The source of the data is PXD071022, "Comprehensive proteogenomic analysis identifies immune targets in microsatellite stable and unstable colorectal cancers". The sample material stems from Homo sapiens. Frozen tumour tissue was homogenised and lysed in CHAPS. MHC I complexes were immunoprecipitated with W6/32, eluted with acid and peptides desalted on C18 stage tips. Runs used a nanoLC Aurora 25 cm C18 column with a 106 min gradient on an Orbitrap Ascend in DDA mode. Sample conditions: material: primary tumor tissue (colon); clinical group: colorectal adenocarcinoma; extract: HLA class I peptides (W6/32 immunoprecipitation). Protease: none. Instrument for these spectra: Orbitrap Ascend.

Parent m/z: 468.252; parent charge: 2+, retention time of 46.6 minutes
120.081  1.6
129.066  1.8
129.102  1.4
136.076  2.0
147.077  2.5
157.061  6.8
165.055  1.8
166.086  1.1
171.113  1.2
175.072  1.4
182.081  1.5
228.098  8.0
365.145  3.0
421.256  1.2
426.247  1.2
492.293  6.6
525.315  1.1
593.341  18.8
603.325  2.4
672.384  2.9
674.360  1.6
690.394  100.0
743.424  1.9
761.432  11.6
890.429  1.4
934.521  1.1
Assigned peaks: 166.086 -> y1+ +F; 421.256 -> y3+ +RV; 492.293 -> y4+ +A; 593.341 -> y5+ +T; 690.394 -> y6+ +P; 761.432 -> y7+ +A; 175.072 -> b2+ +SS; 672.384 -> y6-H2O+; 743.424 -> y7-H2O+; 157.061 -> b2-H2O+; 228.098 -> b3-H2O+; 147.077 -> a2+; 426.247 -> int. PTAR; 525.315 -> int. PTARV; 120.081 -> imm F
Top candidate: SSAPTARVF, confident
Molecular formula: C41H66N12O13
Explained intensity: 90%
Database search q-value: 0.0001
Measured neutral mass: 934.489 Da
Order not shown by the fragments: R7-V8